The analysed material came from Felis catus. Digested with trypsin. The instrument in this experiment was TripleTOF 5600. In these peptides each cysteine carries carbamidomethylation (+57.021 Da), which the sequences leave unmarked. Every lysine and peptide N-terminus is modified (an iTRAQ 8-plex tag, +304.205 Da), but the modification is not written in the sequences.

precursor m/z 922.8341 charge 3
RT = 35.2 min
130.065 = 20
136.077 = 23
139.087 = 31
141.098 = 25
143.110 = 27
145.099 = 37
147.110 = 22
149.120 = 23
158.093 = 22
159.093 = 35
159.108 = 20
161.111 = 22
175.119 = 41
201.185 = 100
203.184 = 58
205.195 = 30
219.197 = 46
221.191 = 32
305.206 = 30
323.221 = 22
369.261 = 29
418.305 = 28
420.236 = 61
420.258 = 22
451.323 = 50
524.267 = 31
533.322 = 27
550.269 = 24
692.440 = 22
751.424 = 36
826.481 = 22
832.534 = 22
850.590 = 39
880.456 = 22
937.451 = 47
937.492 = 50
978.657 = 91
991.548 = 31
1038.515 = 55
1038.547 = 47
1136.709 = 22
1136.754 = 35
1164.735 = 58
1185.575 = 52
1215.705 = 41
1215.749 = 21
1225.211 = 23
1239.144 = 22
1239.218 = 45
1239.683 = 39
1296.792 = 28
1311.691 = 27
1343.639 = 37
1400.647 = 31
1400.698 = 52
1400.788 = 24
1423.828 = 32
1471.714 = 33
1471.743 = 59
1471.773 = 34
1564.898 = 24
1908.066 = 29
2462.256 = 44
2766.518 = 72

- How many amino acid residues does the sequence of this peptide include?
  Residue count: 19.

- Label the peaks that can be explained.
  978.66  b3
1164.74  b4
1038.52  y9
1400.70  y13
1185.58  y10
937.49  y8
175.12  y1
850.59  b2
1343.64  y12
751.42  y6
159.09  imm(W)
1471.71  y14
1423.83  b7
369.26  b1(2+)
550.27  y4-17
1564.90  b9-17
136.08  imm(Y)
158.09  y1-17
880.46  y7

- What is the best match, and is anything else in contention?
  KLQWMAGGTFTGEALQYTR
Posterior probability: 0.99
Other candidates: -